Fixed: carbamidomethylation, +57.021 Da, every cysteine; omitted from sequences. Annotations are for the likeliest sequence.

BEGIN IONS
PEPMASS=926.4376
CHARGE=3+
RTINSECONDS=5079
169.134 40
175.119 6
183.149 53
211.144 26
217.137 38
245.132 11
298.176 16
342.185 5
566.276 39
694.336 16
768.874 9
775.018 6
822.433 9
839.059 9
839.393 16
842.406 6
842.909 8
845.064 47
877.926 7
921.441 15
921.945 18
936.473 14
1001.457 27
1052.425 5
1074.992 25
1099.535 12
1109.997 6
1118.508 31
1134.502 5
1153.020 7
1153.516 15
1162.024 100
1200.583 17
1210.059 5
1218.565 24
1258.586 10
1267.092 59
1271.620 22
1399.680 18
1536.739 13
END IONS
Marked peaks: y(1) +R 175.119, y(4) +PMY 566.276, y(5) +Q 694.336, y(6) +K 822.433, y(7) +N 936.473, y(8) +Y 1099.535, y(9) +T 1200.583, y(10) +A 1271.620, y(11) +Q 1399.680, y(12) +H 1536.739, y(12)++ 768.874, y(13)++ +F 842.406, y(14)++ +A 877.926, y(15)++ +S 921.441, y(16)++ +C 1001.457, y(17)++ +F 1074.992, y(18)++ +S 1118.508, y(19)++ +S 1162.024, y(20)++ +L 1218.565, y(21)++ +P 1267.092, y(21)+++ 845.064, b(2) +LM 245.132, b(3) +P 342.185, y(18)-NH3++ 1109.997, y(19)-H2O++ 1153.020, y(19)-NH3++ 1153.516, y(20)-NH3++ 1210.059, y(21)-NH3++ 1258.586, a(2) 217.137, internal PL-CO 183.149, internal PL 211.144, internal PLS 298.176, y(13)++ iso1 842.909, y(15)++ iso1 921.945
What it could be:
1. LMPLSSFCSAFHQATYNKQPMYR (99%)
Modified residues: only the fixed ones
Molecular formula: C124H185N33O34S3
Mass error: -0.5 ppm
Intensity explained: 90%
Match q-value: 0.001
From protein: DNA (cytosine-5)-methyltransferase 3A (DNMT3A, Q9Y6K1)
Organism: Homo sapiens
Precursor neutral mass: 2776.291 Da
Order not fixed by the main ion series: L1-M2, P20-Y22

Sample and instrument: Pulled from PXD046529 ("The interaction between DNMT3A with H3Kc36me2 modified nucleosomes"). The sample was prepared from Homo sapiens. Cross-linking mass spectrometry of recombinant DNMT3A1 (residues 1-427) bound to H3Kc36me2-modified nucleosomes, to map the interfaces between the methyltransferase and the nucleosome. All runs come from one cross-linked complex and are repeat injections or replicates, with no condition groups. Experimental condition: material: recombinant DNMT3A1 (1-427) in complex with H3Kc36me2 nucleosomes; treatment: EDC/sulfo-NHS cross-linking; extract: gel bands above DNMT3A1 1-427, tryptic digest. Proteolysis: trypsin. Instrument used: Orbitrap Fusion Lumos.